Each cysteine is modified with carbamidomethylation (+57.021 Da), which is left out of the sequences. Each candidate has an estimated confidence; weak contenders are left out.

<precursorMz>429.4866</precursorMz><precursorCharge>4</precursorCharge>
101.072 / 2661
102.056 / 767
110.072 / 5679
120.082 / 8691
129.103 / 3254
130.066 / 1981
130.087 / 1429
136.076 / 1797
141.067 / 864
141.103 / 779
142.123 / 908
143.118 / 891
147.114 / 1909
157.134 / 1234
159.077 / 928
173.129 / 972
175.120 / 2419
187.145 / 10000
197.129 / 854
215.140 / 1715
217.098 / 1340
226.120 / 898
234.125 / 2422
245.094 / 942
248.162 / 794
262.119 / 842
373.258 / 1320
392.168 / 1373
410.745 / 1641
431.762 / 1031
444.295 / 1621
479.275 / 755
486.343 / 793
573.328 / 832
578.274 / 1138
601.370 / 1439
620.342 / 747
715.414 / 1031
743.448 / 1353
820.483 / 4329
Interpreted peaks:
mz,ion
175.120,y1
444.295,y4
820.483,y8
410.745,y8++
479.275,y9++
620.342,y12++
215.140,b2
197.129,b2-H2O
187.145,a2
226.120,int(PQ)
234.125,int(NF-CO)
262.119,int(NF)
101.072,imm Q
110.072,imm H
120.082,imm F
Rank 1: TINFGPQHPAAHGVLR (90%)
Modifications: none
Molecular formula: C77H119N25O20
Calculated mass: 1713.9063 Da
Precursor error: +6.4 ppm
Share of listed intensity explained: 59%
Bond coverage: 6 of 15
Species: Candida albicans
Cleavage: one end was not made by the enzyme
Order not fixed by the main ion series: T1-I2, N3-F4, G5-Q7, P9-H12, G13-L15

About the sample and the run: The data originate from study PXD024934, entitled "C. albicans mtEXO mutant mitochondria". Species: Candida albicans. Conditions of this sample: material: isolated mitochondria; extract: FASP trypsin digest. enzyme=trypsin. The instrument in this experiment was LTQ Orbitrap Elite; ions were fragmented by HCD.